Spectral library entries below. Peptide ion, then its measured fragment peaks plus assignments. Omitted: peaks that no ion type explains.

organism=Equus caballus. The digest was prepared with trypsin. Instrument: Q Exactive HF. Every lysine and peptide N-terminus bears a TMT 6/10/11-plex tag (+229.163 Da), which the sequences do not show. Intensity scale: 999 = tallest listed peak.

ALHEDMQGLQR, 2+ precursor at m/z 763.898
#1 Masse 110.072 Int. 303 [imm H]
#2 Masse 112.087 Int. 65 [imm R-NH3]
#3 Masse 158.092 Int. 72 [y1-NH3]
#4 Masse 175.119 Int. 498 [y1]
#5 Masse 230.170 Int. 992 [cleaved tag]
#6 Masse 251.150 Int. 62 [internal-LH]
#7 Masse 267.109 Int. 56 [internal-HE]
#8 Masse 273.212 Int. 404 [a1]
#9 Masse 286.151 Int. 186 [y2-NH3]
#10 Masse 299.171 Int. 35 [internal-QGL]
#11 Masse 301.207 Int. 895 [b1]
#12 Masse 303.177 Int. 85 [y2]
#13 Masse 317.127 Int. 38 [internal-MQG]
#14 Masse 382.135 Int. 52 [internal-HED]
#15 Masse 386.296 Int. 215 [a2]
#16 Masse 398.213 Int. 347 [b5²⁺]
#17 Masse 399.235 Int. 32 [y3-NH3]
#18 Masse 414.291 Int. 529 [b2]
#19 Masse 416.261 Int. 38 [y3]
#20 Masse 456.256 Int. 57 [y4-NH3]
#21 Masse 463.733 Int. 80 [b6²⁺]
#22 Masse 473.283 Int. 136 [y4]
#23 Masse 495.218 Int. 31 [internal-LHED]
#24 Masse 518.758 Int. 54 [b7-H2O²⁺]
#25 Masse 523.355 Int. 132 [a3]
#26 Masse 527.763 Int. 160 [b7²⁺]
#27 Masse 547.268 Int. 37 [b8-H2O²⁺]
#28 Masse 547.760 Int. 46 [b8-NH3²⁺]
#29 Masse 551.350 Int. 250 [b3]
#30 Masse 556.274 Int. 407 [b8²⁺]
#31 Masse 557.259 Int. 98 [y9²⁺]
#32 Masse 584.315 Int. 39 [y5-NH3]
#33 Masse 601.342 Int. 74 [y5]
#34 Masse 652.398 Int. 41 [a4]
#35 Masse 676.846 Int. 34 [b10²⁺]
#36 Masse 680.392 Int. 175 [b4]
#37 Masse 732.381 Int. 999 [y6]
#38 Masse 754.893 Int. 81 [parent-H2O²⁺]
#39 Masse 755.388 Int. 89 [parent-NH3²⁺]
#40 Masse 795.419 Int. 502 [b5]
#41 Masse 830.382 Int. 54 [y7-NH3]
#42 Masse 847.409 Int. 308 [y7]
#43 Masse 898.464 Int. 35 [a6]
#44 Masse 926.461 Int. 122 [b6]
#45 Masse 958.438 Int. 39 [y8-H2O]
#46 Masse 976.451 Int. 338 [y8]
#47 Masse 1026.522 Int. 38 [a7]
#48 Masse 1054.521 Int. 106 [b7]
#49 Masse 1096.484 Int. 49 [y9-NH3]
#50 Masse 1111.540 Int. 147 [b8]
#51 Masse 1113.510 Int. 525 [y9]
#52 Masse 1196.634 Int. 50 [a9]
#53 Masse 1224.625 Int. 80 [b9]
#54 Masse 1226.594 Int. 324 [y10]
How sure: almost certain

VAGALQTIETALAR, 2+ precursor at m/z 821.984
#1 Masse 175.119 Int. 203 [y1]
#2 Masse 229.130 Int. 36 [y2-NH3]
#3 Masse 230.170 Int. 999 [cleaved tag]
#4 Masse 301.243 Int. 272 [a1]
#5 Masse 329.238 Int. 298 [b1]
#6 Masse 372.281 Int. 52 [a2]
#7 Masse 400.276 Int. 130 [b2]
#8 Masse 457.297 Int. 97 [b3]
#9 Masse 500.338 Int. 49 [a4]
#10 Masse 528.334 Int. 169 [b4]
#11 Masse 531.325 Int. 128 [y5]
#12 Masse 641.419 Int. 96 [b5]
#13 Masse 660.368 Int. 40 [y6]
#14 Masse 769.476 Int. 108 [b6]
#15 Masse 773.450 Int. 32 [y7]
#16 Masse 812.982 Int. 27 [parent-H2O²⁺]
#17 Masse 813.478 Int. 29 [parent-NH3²⁺]
#18 Masse 852.512 Int. 40 [b7-H2O]
#19 Masse 870.529 Int. 80 [b7]
#20 Masse 874.500 Int. 59 [y8]
#21 Masse 983.604 Int. 30 [b8]
#22 Masse 1002.559 Int. 47 [y9]
#23 Masse 1112.651 Int. 57 [b9]
#24 Masse 1115.639 Int. 62 [y10]
#25 Masse 1186.678 Int. 37 [y11]
#26 Masse 1213.701 Int. 27 [b10]
#27 Masse 1243.702 Int. 145 [y12]
#28 Masse 1314.739 Int. 347 [y13]
How sure: almost certain

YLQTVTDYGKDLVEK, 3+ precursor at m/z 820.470
#1 Masse 136.076 Int. 87 [imm Y]
#2 Masse 201.123 Int. 25 [internal-TV]
#3 Masse 230.170 Int. 999 [cleaved tag]
#4 Masse 365.238 Int. 131 [a1]
#5 Masse 376.275 Int. 310 [y1]
#6 Masse 393.233 Int. 288 [b1]
#7 Masse 478.322 Int. 39 [a2]
#8 Masse 505.318 Int. 146 [y2]
#9 Masse 506.318 Int. 176 [b2]
#10 Masse 604.386 Int. 79 [y3]
#11 Masse 606.381 Int. 34 [a3]
#12 Masse 623.891 Int. 41 [y7²⁺]
#13 Masse 634.376 Int. 136 [b3]
#14 Masse 693.381 Int. 22 [internal-DYGK]
#15 Masse 705.423 Int. 220 [y8²⁺]
#16 Masse 717.470 Int. 182 [y4]
#17 Masse 735.424 Int. 113 [b4]
#18 Masse 762.938 Int. 33 [y9²⁺]
#19 Masse 813.461 Int. 63 [y10²⁺]
#20 Masse 814.461 Int. 82 [b10²⁺]
#21 Masse 816.484 Int. 21 [b5-H2O]
#22 Masse 832.498 Int. 69 [y5]
#23 Masse 834.494 Int. 71 [b5]
#24 Masse 862.998 Int. 36 [y11²⁺]
#25 Masse 871.972 Int. 135 [b11²⁺]
#26 Masse 913.520 Int. 66 [y12²⁺]
#27 Masse 928.514 Int. 33 [b12²⁺]
#28 Masse 935.538 Int. 29 [b6]
#29 Masse 969.041 Int. 36 [b13-H2O²⁺]
#30 Masse 977.548 Int. 42 [y13²⁺]
#31 Masse 978.048 Int. 80 [b13²⁺]
#32 Masse 1034.091 Int. 57 [y14²⁺]
#33 Masse 1042.574 Int. 33 [b14²⁺]
#34 Masse 1050.566 Int. 154 [b7]
#35 Masse 1213.626 Int. 29 [b8]
#36 Masse 1246.779 Int. 23 [y7]
#37 Masse 1409.847 Int. 21 [y8]
#38 Masse 1625.921 Int. 31 [y10]
How sure: almost certain